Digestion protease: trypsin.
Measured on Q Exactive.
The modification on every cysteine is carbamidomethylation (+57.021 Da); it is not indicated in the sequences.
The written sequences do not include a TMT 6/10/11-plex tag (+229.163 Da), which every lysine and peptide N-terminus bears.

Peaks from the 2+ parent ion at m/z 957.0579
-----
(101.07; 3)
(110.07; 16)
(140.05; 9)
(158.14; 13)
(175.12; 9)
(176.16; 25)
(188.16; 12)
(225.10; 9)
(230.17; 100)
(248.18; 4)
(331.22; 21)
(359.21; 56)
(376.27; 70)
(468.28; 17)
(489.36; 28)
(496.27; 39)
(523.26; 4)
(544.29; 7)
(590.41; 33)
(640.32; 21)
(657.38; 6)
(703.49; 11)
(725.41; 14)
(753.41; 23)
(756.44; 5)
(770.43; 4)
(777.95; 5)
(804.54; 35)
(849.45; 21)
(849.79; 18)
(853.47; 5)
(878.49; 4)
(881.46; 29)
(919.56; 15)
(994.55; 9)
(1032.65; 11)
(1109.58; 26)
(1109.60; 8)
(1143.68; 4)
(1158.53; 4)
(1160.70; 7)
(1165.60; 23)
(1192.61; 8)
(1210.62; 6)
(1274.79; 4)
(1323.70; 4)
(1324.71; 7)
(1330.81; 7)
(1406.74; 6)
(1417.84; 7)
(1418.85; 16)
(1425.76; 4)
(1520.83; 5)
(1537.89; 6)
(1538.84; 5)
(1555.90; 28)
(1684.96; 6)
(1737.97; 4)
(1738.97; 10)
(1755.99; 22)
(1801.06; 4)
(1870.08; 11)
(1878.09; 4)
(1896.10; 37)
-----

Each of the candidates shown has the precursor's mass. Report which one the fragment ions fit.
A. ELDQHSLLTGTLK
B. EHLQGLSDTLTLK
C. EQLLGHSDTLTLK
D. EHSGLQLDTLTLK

The peptide is EHSGLQLDTLTLK (D). Per candidate, the matched b and y ions number 6 for A, 14 for B, 13 for C and 20 for D.

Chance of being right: 99%
Fragment annotation:
101.07 → imm Q
110.07 → imm H
225.10 → int HS
230.17 → cleaved tag
331.22 → a1
359.21 → b1
376.27 → y1
468.28 → a2
489.36 → y2
496.27 → b2
590.41 → y3
640.32 → b4
703.49 → y4
725.41 → a5
753.41 → b5
777.95 → y12(2+)
804.54 → y5
853.47 → a6
881.46 → b6
919.56 → y6
994.55 → b7
1032.65 → y7
1109.58 → b8
1143.68 → y8-17
1160.70 → y8
1192.61 → b9-18
1210.62 → b9
1323.70 → b10
1330.81 → y10
1406.74 → b11-18
1417.84 → y11